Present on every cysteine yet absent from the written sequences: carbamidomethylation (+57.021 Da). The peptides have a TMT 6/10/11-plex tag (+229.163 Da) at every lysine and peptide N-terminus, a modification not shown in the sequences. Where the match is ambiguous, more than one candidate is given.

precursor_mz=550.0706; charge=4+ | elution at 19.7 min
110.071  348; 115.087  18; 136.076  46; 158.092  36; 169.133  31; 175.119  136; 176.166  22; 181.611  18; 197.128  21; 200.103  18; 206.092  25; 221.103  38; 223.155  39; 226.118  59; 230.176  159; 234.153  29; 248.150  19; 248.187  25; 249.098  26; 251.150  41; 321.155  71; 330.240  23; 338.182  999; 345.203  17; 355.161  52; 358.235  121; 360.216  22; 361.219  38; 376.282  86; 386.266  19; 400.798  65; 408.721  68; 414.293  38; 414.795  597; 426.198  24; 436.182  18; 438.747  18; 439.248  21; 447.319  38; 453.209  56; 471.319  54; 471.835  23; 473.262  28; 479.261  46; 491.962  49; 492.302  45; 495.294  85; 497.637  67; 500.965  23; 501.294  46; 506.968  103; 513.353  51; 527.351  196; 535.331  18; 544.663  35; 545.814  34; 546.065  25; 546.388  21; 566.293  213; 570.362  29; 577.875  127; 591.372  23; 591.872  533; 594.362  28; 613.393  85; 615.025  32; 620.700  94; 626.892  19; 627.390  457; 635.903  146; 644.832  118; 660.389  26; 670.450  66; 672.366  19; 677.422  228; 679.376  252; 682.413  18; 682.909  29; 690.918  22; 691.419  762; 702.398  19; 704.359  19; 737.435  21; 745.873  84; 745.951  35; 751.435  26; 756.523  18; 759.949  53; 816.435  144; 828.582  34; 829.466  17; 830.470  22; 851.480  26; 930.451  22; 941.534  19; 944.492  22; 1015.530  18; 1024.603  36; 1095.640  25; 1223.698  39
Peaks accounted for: 110.071 -> Imm-H | 136.076 -> Imm-Y | 158.092 -> y1-NH3 | 175.119 -> y1 | 200.103 -> internal AQ | 223.155 -> internal HL-CO | 226.118 -> internal PQ | 251.150 -> internal HL | 321.155 -> y2-NH3 | 330.240 -> a1 | 338.182 -> y2 | 355.161 -> internal PQE | 358.235 -> b1 | 408.721 -> y6(2+) | 414.795 -> b3(2+) | 426.198 -> internal PQEA | 436.182 -> y3-NH3 | 453.209 -> y3 | 471.319 -> b2 | 479.261 -> internal HLLD | 506.968 -> b9(3+) | 527.351 -> b5(2+) | 544.663 -> b10(3+) | 545.814 -> precursor-NH3(4+) | 546.065 -> precursor-NH3(4+) 13C | 566.293 -> y4 | 591.872 -> b6(2+) | 620.700 -> b12(3+) | 627.390 -> b7(2+) | 679.376 -> y5 | 682.413 -> b8-H2O(2+) | 682.909 -> b8-NH3(2+) | 691.419 -> b8(2+) | 751.435 -> b9-NH3(2+) | 759.949 -> b9(2+) | 816.435 -> y6 | 828.582 -> b3 | 944.492 -> y7 | 1015.530 -> y8
Match: QLKPQEAQHLLDYR
Confidence: 0.99
Modified residues: only the fixed ones; Elemental formula: C93[13C]8H163N25[15N]2O27; Precursor mass error: +5.1 ppm; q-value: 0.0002; Observed mass: 2196.253 Da

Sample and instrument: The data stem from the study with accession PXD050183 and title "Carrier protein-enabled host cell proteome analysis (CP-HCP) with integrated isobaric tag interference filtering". The sample under study is from Escherichia coli. Experimental condition: strain: DH5-alpha; material: cell lysate digest; medium: LB broth. Protein cleavage by trypsin. Mass spectrometer: Orbitrap Fusion. Fragmentation method: HCD.